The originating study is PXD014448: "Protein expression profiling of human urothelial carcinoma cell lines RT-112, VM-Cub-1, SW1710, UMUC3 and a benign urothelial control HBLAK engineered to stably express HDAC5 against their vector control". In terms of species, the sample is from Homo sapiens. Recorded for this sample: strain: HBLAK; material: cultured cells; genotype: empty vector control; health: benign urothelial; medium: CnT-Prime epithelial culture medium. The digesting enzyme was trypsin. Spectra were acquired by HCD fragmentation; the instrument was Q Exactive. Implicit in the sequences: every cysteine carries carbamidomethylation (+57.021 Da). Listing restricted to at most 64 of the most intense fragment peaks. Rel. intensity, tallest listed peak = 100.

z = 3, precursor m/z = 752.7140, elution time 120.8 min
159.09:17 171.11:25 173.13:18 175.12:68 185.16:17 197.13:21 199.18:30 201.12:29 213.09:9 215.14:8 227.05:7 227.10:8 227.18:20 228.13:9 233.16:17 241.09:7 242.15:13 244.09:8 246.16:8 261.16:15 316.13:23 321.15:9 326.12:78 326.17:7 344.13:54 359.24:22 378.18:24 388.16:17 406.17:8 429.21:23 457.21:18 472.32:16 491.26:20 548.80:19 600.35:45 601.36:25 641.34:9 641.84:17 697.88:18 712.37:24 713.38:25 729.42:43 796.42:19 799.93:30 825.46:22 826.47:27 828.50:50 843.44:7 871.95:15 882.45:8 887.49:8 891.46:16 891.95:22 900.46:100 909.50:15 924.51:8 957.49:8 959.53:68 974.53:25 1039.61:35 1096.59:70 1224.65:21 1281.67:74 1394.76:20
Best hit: unknown